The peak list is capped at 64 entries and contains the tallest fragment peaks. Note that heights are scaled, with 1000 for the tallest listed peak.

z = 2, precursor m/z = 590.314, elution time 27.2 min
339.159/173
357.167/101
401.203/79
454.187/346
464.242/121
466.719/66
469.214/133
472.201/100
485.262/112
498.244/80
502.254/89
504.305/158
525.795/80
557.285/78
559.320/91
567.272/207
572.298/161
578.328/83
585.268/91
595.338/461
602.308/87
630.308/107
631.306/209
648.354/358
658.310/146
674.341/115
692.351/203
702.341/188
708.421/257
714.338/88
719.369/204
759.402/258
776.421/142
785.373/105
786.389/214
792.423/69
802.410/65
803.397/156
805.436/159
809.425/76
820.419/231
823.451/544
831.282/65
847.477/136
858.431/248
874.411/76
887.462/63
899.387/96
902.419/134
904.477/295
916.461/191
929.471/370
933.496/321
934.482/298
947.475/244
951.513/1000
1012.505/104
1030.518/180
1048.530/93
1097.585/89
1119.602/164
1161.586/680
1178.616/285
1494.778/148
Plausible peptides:
* EVQDLKYATL 99%
Monoisotopic mass: 1178.6183 Da
Intensity explained: 47%
From protein: Cytoplasmic dynein 1 heavy chain 1 (DYNC1H1, Q14204)
Protein positions: 2344-2353
Organism: Homo sapiens
Order not shown by the fragments: K6-A8
Interpreted peaks:
339.159/173 "b3-H2O"
357.167/101 "b3"
401.203/79 "unassigned"
454.187/346 "b4-H2O"
464.242/121 "int(KYAT)"
466.719/66 "unassigned"
469.214/133 "unassigned"
472.201/100 "b4"
485.262/112 "int(QDLK)"
498.244/80 "unassigned"
502.254/89 "unassigned"
504.305/158 "unassigned"
525.795/80 "y9²⁺"
557.285/78 "a5"
559.320/91 "unassigned"
567.272/207 "b5-H2O"
572.298/161 "unassigned"
578.328/83 "y5-NH3"
585.268/91 "b5"
595.338/461 "y5"
602.308/87 "unassigned"
630.308/107 "unassigned"
631.306/209 "unassigned"
648.354/358 "unassigned"
658.310/146 "unassigned"
674.341/115 "unassigned"
692.351/203 "unassigned"
702.341/188 "unassigned"
708.421/257 "y6"
714.338/88 "unassigned"
719.369/204 "unassigned"
759.402/258 "unassigned"
776.421/142 "unassigned"
785.373/105 "unassigned"
786.389/214 "unassigned"
792.423/69 "unassigned"
802.410/65 "unassigned"
803.397/156 "unassigned"
805.436/159 "y7-H2O"
809.425/76 "unassigned"
820.419/231 "unassigned"
823.451/544 "y7"
831.282/65 "unassigned"
847.477/136 "unassigned"
858.431/248 "b7-H2O"
874.411/76 "unassigned"
887.462/63 "unassigned"
899.387/96 "unassigned"
902.419/134 "unassigned"
904.477/295 "unassigned"
916.461/191 "unassigned"
929.471/370 "b8-H2O"
933.496/321 "y8-H2O"
934.482/298 "y8-NH3"
947.475/244 "b8"
951.513/1000 "y8"
1012.505/104 "unassigned"
1030.518/180 "b9-H2O"
1048.530/93 "b9"
1097.585/89 "unassigned"
1119.602/164 "unassigned"
1161.586/680 "unassigned"
1178.616/285 "unassigned"
1494.778/148 "unassigned"

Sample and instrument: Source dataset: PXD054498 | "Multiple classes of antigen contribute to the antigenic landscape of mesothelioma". Source species: Homo sapiens. Sample conditions: material: pleural effusion cells; clinical group: epithelioid malignant pleural mesothelioma; extract: HLA class I peptides (W6/32 immunoprecipitation). Keep in mind that nobody digested this sample with a protease before measuring it. Recorded on Bruker Daltonics timsTOF series.